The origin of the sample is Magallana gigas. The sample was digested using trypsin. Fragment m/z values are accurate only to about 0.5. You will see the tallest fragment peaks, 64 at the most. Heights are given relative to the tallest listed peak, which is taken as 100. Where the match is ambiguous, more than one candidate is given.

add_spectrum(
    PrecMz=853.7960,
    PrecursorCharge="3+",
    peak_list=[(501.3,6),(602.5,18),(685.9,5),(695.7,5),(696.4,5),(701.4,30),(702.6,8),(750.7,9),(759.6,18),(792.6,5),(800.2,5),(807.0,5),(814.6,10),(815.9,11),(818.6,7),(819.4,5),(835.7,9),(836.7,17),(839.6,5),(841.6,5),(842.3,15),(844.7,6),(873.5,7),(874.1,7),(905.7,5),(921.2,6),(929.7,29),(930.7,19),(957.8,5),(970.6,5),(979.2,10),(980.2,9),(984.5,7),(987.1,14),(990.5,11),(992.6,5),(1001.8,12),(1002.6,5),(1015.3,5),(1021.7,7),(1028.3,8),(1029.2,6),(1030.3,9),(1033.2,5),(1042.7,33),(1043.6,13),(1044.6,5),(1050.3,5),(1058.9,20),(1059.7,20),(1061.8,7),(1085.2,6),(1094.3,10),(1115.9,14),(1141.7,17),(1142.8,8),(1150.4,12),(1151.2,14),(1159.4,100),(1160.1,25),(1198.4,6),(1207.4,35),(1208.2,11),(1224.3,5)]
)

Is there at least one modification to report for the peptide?
Nope.

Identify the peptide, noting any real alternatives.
{"IESIDSNESTDKVVIDLVTQLLK": 0.99}

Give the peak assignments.
y4 = 501.3, y5 = 602.5, y6 = 701.4, y7 = 814.6, y8 = 929.7, y9 = 1042.7, y10 = 1141.7, y15++ = 836.7, y18++ = 1001.8, y20++ = 1115.9, y21++ = 1159.4, b15++ = 815.9, b16++ = 873.5, b19++ = 1030.3, b20++ = 1094.3, b22++ = 1207.4, b14-H2O++ = 750.7, b14++ or b7 = 759.6, y21-H2O++ or b21++ = 1150.4, y8 M+1 = 930.7, y9 M+1 = 1043.6, y10 M+1 = 1142.8

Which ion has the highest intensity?
The ion at m/z 1159.4 is y21++, corresponding to the last 21 residues (SIDSNESTDKVVIDLVTQLLK), charge 2+.

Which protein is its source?
Uncharacterized protein C7orf62 (CGI_10004370, K1R0P0), residues 183 to 205; number of other genes with the same peptide: 1.

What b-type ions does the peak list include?
b15, b16, b19, b20 and b22.